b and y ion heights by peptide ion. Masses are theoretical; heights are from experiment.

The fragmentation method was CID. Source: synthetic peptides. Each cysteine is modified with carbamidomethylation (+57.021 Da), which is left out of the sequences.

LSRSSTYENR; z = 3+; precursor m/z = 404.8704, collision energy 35
145.085	1	y2++
175.119	3	y1
179.116	1	b3++
201.123	6	b2
209.606	2	y3++
222.632	1	b4++
266.148	4	b5++
289.162	35	y2
291.138	53	y4++
316.672	11	b6++
341.661	15	y5++
357.224	3	b3
385.177	4	y6++
398.203	5	b7++
418.204	100	y3
428.693	1	y7++
462.725	8	b8++
506.744	20	y8++
531.289	12	b5
550.260	48	y9++
581.268	65	y4
632.336	31	b6
682.315	18	y5
769.348	1	y6
795.400	4	b7
856.380	1	y7
924.442	1	b8

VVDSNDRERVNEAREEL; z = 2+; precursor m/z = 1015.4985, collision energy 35
458.212	1	b8++
515.246	1	b5
546.288	4	y4
558.294	3	y9++
617.325	39	y5
630.273	1	b6
642.818	1	b11++
700.866	93	y11++
707.339	1	b12++
742.858	6	b13++
746.368	13	y6
758.379	12	y12++
786.374	11	b7
815.401	3	y13++
820.909	23	b14++
858.917	100	y14++
860.411	1	y7
885.430	21	b15++
915.417	15	b8
916.430	5	y15++
949.951	85	b16++
959.479	17	y8
1071.518	2	b9
1115.580	19	y9
1170.586	1	b10
1244.623	8	y10
1284.629	6	b11
1400.724	1	y11
1413.672	12	b12

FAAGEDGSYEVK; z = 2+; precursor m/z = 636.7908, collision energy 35
219.113	22	b2
246.181	7	y2
290.150	11	b3
347.171	3	b4
375.224	4	y3
399.187	1	y7++
463.709	2	y8++
476.214	12	b5
492.219	2	y9++
527.738	56	y10++
538.287	7	y4
563.257	9	y11++
591.241	12	b6
625.319	6	y5
648.262	1	b7
682.341	29	y6
735.294	2	b8
797.368	58	y7
898.358	3	b9
926.410	19	y8
983.432	64	y9
1027.400	12	b10
1054.469	100	y10
1125.506	7	y11
1126.469	12	b11

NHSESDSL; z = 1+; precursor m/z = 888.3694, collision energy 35
252.109	11	b2
334.161	1	y3
339.141	16	b3
421.193	4	y4
468.184	32	b4
550.235	1	y5
555.216	21	b5
637.268	26	y6
670.243	100	b6
757.275	98	b7
774.326	39	y7

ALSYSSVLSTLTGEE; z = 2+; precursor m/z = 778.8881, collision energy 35
272.160	2	b3
277.103	2	y2
334.124	6	y3
435.172	18	y4
435.224	18	b4
522.256	4	b5
548.256	20	y5
609.288	5	b6
649.304	34	y6
708.356	32	b7
736.336	100	y7
821.440	48	b8
849.420	71	y8
908.472	18	b9
948.488	8	y9
1009.520	8	b10
1035.520	9	y10
1122.552	20	y11
1122.604	20	b11
1223.652	13	b12
1280.673	5	b13
1285.616	5	y12
1372.648	1	y13
1409.716	14	b14
1485.732	1	y14

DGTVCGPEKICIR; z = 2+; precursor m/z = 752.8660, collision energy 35
274.103	9	b3
288.203	5	y2
373.172	9	b4
448.234	14	y3
458.258	9	y7++
529.253	17	b10++
533.202	5	b5
561.318	24	y4
566.784	20	y9++
590.224	5	b6
609.268	6	b11++
616.318	27	y10++
665.810	10	b12++
687.277	6	b7
689.413	34	y5
695.352	100	y12++
816.319	6	b8
818.455	9	y6
915.508	24	y7
944.414	3	b9
972.530	45	y8
1057.498	9	b10
1132.560	30	y9
1217.529	1	b11
1231.629	7	y10
1330.613	6	b12
1332.676	1	y11

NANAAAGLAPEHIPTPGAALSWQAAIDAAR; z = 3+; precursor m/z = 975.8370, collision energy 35
300.130	1	b3
317.193	8	y3
344.193	2	y7++
371.167	5	b4
408.222	2	y8++
432.220	19	y4
442.204	4	b5
513.242	5	b6
545.304	10	y5
559.273	3	b12++
570.263	4	b7
601.320	4	y11++
615.815	6	b13++
616.341	17	y6
636.838	4	y12++
664.341	4	b14++
672.357	4	y13++
683.347	11	b8
687.378	29	y7
700.868	9	y14++
714.865	8	b15++
749.394	27	y15++
754.384	16	b9
791.902	1	b17++
815.437	19	y8
827.421	12	b18++
848.444	20	y17++
851.437	8	b10
862.939	26	b19++
904.986	8	y18++
919.481	26	b20++
962.997	45	b21++
980.480	3	b11
1001.516	26	y9
1038.037	7	y20++
1056.037	7	b22++
1086.563	100	y21++
1088.548	33	y10
1117.538	6	b12
1120.066	32	b23++
1122.082	55	y22++
1155.585	29	b24++
1178.624	23	y23++
1191.104	14	b25++
1201.632	19	y11
1207.135	68	y24++
1230.623	21	b13
1242.653	40	y25++
1272.670	12	y12
1305.159	10	b27++
1327.675	3	b14
1340.677	10	b28++
1376.196	11	b29++
1400.728	2	y14
1406.230	3	y29++
1428.723	13	b15
1497.781	4	y15
1525.776	1	b16
1582.797	1	b17
1653.834	1	b18
1695.881	4	y17
1724.871	1	b19
1808.965	1	y18
1837.956	1	b20

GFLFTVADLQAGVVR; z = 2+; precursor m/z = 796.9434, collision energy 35
274.187	10	y2
318.181	4	b3
373.256	12	y3
430.277	32	y4
464.764	1	y9++
465.250	5	b4
501.314	38	y5
514.298	1	y10++
564.822	1	y11++
566.297	8	b5
629.373	70	y6
638.356	8	y12++
665.366	32	b6
694.898	5	y13++
736.403	15	b7
742.457	36	y7
768.433	2	y14++
851.430	10	b8
857.484	53	y8
928.521	100	y9
964.514	27	b9
1027.589	21	y10
1092.572	21	b10
1128.637	24	y11
1163.609	25	b11
1220.631	13	b12
1275.706	7	y12
1319.699	19	b13
1388.790	1	y13
1418.768	11	b14

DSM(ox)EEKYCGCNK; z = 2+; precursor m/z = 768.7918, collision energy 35
261.156	8	y2
350.102	5	b3
368.645	2	b6++
401.155	1	y6++
421.186	4	y3
450.176	1	b7++
465.202	2	y7++
478.208	20	y4
479.144	9	b4
530.192	4	b8++
558.702	1	b9++
594.245	5	y9++
608.187	13	b5
638.238	50	y5
667.762	23	y10++
695.739	9	b11++
711.278	100	y11++
801.302	42	y6
899.345	15	b7
929.397	32	y7
1058.439	23	y8
1059.376	19	b8
1116.397	3	b9
1187.482	14	y9
1276.428	7	b10
1334.517	1	y10
1390.471	5	b11

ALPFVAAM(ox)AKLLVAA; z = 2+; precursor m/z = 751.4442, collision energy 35
260.160	1	y3
282.181	1	b3
343.234	1	y7++
373.245	1	y4
416.752	1	y8++
429.250	1	b4
452.270	1	y9++
486.329	1	y5
508.784	2	b10++
528.318	4	b5
537.323	1	y11++
565.326	7	b11++
599.355	4	b6
621.868	41	b12++
659.384	8	y13++
670.392	5	b7
671.402	100	b13++
685.461	5	y7
706.920	35	b14++
817.428	2	b8
832.496	2	y8
888.465	3	b9
903.533	2	y9
974.570	2	y10
1016.560	3	b10
1073.639	1	y11
1129.644	8	b11
1220.707	1	y12
1242.728	10	b12
1317.760	1	y13
1341.796	1	b13
1412.833	1	b14

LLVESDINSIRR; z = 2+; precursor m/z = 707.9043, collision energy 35
227.175	18	b2
326.244	11	b3
331.220	2	y2
379.735	98	y6++
437.249	10	y7++
444.304	5	y3
455.286	14	b4
480.765	93	y8++
531.336	8	y4
542.318	3	b5
545.286	15	y9++
594.820	31	y10++
620.848	5	b11++
645.379	10	y5
651.362	23	y11++
657.345	34	b6
758.463	100	y6
770.429	6	b7
873.490	7	y7
884.472	2	b8
960.522	19	y8
971.504	2	b9
1084.589	2	b10
1089.565	7	y9
1188.633	4	y10
1240.690	31	b11

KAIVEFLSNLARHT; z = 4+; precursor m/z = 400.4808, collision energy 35
120.066	10	y1
129.066	2	y2++
138.413	1	y3+++
157.115	1	b3++
162.092	1	y4+++
200.139	1	b2
206.650	2	b4++
207.116	2	y3++
237.801	1	y6+++
242.635	1	y4++
257.124	5	y2
266.812	1	y7+++
271.171	30	b5++
299.177	5	y5++
304.507	27	y8+++
313.223	14	b3
344.705	10	b6++
353.530	94	y9+++
356.198	8	y6++
399.714	1	y7++
401.247	1	b7++
412.292	42	b4
413.226	13	y3
429.567	2	y11+++
444.763	1	b8++
448.266	1	b12+++
456.257	88	y8++
467.261	1	y12+++
484.263	9	y4
490.940	1	y13+++
501.785	1	b9++
529.791	100	y9++
541.334	53	b5
558.327	1	b10++
594.312	11	y10++
597.347	6	y5
643.846	1	y11++
688.403	24	b6
700.388	1	y12++
711.390	1	y6
740.425	1	b13++
798.422	1	y7
801.487	1	b7

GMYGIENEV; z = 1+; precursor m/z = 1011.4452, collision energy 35
352.133	1	b3
361.172	1	y3
409.154	5	b4
490.214	7	y4
522.238	10	b5
603.298	3	y5
651.281	23	b6
660.320	10	y6
765.324	13	b7
823.383	47	y7
894.366	100	b8
954.424	1	y8